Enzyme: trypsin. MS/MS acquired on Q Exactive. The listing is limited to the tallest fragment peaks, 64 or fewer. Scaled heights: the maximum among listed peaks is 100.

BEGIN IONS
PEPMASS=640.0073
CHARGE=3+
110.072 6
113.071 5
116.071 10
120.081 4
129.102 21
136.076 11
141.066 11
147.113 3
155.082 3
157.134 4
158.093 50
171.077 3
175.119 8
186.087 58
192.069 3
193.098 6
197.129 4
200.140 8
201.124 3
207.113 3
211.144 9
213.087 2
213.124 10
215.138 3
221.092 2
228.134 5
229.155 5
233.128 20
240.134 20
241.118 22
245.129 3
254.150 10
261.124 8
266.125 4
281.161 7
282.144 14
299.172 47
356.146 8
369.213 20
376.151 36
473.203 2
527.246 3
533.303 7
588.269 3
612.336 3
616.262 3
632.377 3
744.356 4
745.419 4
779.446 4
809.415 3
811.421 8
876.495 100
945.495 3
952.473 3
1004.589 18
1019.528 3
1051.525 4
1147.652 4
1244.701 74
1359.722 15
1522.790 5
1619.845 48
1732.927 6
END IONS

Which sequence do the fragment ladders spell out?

Precursor neutral mass is 1917.000 Da (m/z 640.0073, charge state 3+).

The y series goes from the C-terminus, and its starting value is water plus a proton (19.018):
y1 175.119: +156.101 = R
y? 533.303: +358.184 = unidentified residues
y? 632.377: +99.074 = V
y? 779.446: +147.069 = F
y? 876.495: +97.049 = P
y? 1004.589: +128.094 = K
y? 1147.652: +143.063 = E(+14.02)
y? 1244.701: +97.049 = P
y? 1359.722: +115.021 = D
y? 1522.790: +163.068 = Y
y? 1619.845: +97.055 = P
y? 1732.927: +113.082 = L/I
From the last y ion up to MH+: 185.08 = a gap that may be A + N, or G + Q (this step gives no order)

b ions read from the N-terminal end; the starting point is a proton (1.007):
b2 186.087: +185.080 = a gap that may be A + N, or G + Q (this step gives no order)
b3 299.172: +113.085 = L/I

The steps fix <185.080>LPYDPE(me)KPFV<358.184>R, where a mass stands for residues that they leave open. Leu and Ile weigh the same, so both are written L.

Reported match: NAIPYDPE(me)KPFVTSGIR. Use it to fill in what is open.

185.080 Da is NA, whose residues add up to 185.080.
358.184 Da is TSGI, whose residues add up to 358.185.
Total: 1917.000 Da calculated, 1917.000 Da from the precursor.

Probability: 90%
Ions assigned:
y1	175.119
y5	533.303
y6	632.377
y7	779.446
y8	876.495
y9	1004.589
y10	1147.652
y11	1244.701
y12	1359.722
y13	1522.790
y14	1619.845
y15	1732.927
b2	186.087
b3	299.172
b3-H2O	281.161
b3-NH3	282.144
a2	158.093
VT internal	201.124
IP internal	211.144
DP internal	213.087
PE(me)-CO internal	213.124
PY-CO internal	233.128
PE(me) internal	241.118
PF internal	245.129
PY internal	261.124
DPE(me) internal	356.146
PE(me)K internal	369.213
PYD internal	376.151
PYDP internal	473.203
PYDPE(me) internal	616.262
PYDPE(me)K internal	744.356
F immonium	120.081
Y immonium	136.076